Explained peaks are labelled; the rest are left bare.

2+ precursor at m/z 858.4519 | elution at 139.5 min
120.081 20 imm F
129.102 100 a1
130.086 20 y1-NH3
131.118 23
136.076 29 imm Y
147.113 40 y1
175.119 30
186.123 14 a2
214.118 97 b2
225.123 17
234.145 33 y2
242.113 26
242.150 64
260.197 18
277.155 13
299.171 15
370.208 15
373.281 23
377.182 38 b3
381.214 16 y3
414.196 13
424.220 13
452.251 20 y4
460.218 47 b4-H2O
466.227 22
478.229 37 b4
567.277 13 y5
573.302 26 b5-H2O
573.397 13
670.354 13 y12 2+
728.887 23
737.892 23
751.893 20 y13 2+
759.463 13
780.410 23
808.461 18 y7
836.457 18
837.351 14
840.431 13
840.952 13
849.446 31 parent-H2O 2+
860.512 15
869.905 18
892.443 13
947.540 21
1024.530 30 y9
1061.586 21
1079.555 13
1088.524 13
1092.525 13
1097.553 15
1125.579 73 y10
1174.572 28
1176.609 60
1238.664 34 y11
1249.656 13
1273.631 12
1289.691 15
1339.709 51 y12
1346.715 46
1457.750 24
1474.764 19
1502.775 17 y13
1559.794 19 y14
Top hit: (+57.02)-VGYTITTDKLDAFSK [0.90]
Modified residues: carbamidomethylation on the N-terminus; Error: +6.7 ppm; Backbone bonds with an ion: 12 of 14; Neutral mass: 1714.889 Da; Order taken from the database: T7-D8, K9-L10

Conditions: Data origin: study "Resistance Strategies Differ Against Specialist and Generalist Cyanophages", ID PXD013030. Conditions of this sample: organism: Synechococcus; treatment: cyanophage infection. The peptides come from proteins digested with trypsin. The fragmentation method was HCD, and the measurements were made on Q Exactive.